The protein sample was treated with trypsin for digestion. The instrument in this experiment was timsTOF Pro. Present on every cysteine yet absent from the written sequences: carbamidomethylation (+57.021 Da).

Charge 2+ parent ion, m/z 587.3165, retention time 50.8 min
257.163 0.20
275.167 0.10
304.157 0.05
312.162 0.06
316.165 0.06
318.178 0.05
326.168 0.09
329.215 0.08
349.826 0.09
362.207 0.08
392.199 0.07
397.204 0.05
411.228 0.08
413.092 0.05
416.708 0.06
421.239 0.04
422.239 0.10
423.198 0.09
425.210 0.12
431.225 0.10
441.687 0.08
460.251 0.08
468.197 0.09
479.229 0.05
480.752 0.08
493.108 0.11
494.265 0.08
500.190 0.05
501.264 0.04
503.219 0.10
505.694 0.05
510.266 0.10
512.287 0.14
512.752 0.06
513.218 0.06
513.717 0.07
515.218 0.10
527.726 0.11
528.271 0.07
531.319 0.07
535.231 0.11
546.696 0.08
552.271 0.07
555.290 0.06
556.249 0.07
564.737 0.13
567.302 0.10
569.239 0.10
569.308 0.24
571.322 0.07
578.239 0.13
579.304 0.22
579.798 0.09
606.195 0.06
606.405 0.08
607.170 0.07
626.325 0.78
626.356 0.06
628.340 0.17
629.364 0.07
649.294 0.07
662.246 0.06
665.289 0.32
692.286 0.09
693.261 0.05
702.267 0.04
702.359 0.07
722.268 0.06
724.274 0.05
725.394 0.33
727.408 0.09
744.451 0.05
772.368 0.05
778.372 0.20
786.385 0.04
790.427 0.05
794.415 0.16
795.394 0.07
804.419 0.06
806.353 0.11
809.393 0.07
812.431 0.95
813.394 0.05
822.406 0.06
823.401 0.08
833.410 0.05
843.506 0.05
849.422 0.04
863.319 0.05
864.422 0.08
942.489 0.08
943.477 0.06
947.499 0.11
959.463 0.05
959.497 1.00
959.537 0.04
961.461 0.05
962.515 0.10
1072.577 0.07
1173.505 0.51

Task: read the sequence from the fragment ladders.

At charge 2+, a precursor m/z of 587.3165 gives a neutral mass of 1172.618 Da.

y ladder as read from the C-terminus, with water plus a proton (19.018) as the base:
y2 275.167: +256.149 = possibly K + Q
y3 422.239: +147.072 = F
y4 569.308: +147.069 = F
y5 626.325: +57.017 = G
y6 725.394: +99.069 = V
y7 812.431: +87.037 = S
y8 959.497: +147.066 = F
y9 1072.577: +113.080 = L/I
The last y ion falls 101.05 short of MH+, which corresponds to T

Sequence with mass gaps: TLFSVGFF<gap 256.149>. Read L as L or I.

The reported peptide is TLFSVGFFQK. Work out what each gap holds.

Gap 256.149 -> QK (256.154)
The whole peptide comes to 1172.623 Da, against 1172.618 measured.

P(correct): 99%
Annotation: y2 (275.17), b3 (362.21), y3 (422.24), b4-H2O (431.23), y9-NH3^2 (528.27), y4-NH3 (552.27), y4 (569.31), y5 (626.33), y6 (725.39), y7-H2O (794.42), y7-NH3 (795.39), y7 (812.43), y8 (959.50), y9 (1072.58)